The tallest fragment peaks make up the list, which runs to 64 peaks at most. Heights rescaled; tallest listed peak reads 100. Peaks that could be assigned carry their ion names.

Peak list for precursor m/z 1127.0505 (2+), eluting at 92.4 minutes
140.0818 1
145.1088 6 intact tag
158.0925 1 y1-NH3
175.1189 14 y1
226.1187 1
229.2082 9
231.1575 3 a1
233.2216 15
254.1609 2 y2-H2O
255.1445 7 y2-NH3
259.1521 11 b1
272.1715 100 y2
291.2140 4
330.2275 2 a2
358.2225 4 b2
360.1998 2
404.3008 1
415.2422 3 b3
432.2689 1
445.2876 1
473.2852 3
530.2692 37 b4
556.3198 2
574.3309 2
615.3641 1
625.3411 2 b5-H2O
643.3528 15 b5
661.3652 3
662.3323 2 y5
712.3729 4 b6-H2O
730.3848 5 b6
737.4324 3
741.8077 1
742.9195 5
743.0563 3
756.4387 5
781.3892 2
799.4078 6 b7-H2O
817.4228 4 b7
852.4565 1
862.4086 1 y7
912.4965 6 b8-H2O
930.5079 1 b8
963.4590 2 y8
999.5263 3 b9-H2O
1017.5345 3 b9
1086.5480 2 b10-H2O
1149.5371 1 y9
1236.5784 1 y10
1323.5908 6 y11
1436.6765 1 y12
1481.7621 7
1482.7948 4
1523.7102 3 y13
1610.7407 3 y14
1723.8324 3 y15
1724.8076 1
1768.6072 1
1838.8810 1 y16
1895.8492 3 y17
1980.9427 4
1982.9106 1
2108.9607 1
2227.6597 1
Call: (itraq4)-NVGDLSSLSSWTAEQFDPR
Chance of being right: 99%
Competing matches: -
Modifications: an iTRAQ 4-plex tag on the N-terminus
Formula: C95[13C]3H149N26[15N]O34
Monoisotopic mass: 2252.0831 Da
Matched intensity: 75%
Backbone bonds with an ion: 15 of 18
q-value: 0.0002
Measured neutral mass: 2252.086 Da

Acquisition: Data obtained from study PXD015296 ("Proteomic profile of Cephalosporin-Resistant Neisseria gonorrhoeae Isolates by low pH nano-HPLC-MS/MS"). Sample origin: Neisseria gonorrhoeae. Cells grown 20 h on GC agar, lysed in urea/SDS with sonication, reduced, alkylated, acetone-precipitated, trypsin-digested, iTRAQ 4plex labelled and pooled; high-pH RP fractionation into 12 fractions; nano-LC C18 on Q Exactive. Sample details: material: cells; medium: GC agar; time: 20 h growth; extract: whole-cell lysate, tryptic peptides; itraq channels: reference strain ATCC 49226 (114) and three cephalosporin-resistant clinical isolates (115, 116, 117). The digest was prepared with trypsin. For these measurements the instrument was Q Exactive.